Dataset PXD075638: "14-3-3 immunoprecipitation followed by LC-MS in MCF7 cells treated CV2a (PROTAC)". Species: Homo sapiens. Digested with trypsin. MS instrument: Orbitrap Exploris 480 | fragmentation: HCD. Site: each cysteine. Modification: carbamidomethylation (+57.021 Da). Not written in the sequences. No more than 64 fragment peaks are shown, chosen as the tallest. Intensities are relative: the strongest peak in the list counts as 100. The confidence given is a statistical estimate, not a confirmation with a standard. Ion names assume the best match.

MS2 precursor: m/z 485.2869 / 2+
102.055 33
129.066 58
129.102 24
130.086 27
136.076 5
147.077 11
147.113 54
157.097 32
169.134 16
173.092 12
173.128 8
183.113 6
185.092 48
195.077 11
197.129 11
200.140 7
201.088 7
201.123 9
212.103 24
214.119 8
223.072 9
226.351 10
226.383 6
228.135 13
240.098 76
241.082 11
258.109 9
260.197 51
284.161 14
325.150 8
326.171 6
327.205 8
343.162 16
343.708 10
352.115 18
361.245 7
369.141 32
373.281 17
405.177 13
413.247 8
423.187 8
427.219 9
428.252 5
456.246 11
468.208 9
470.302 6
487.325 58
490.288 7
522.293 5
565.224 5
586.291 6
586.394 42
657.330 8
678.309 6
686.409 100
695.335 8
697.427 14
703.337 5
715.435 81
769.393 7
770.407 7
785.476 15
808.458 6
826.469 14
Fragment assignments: immonium E at 102.055, y1-H2O at 129.102, y1-NH3 at 130.086, y1 at 147.113, a2 at 157.097, b2 at 185.092, y2 at 260.197, b3 at 284.161, internal-PVE at 326.171, y6 2+ at 343.708, y3 at 361.245, internal-PVET at 427.219, y4 at 490.288, internal-PVPVE at 522.293, y6 at 686.409, y7 at 785.476
Proposed peptide: SPVPVETLK
Probability correct: 99%
Lower-ranked matches: none
Modified residues: none
Elemental formula: C44H76N10O14
Mass error: +5.2 ppm
Cleavages seen: 6 of 8
Species: Homo sapiens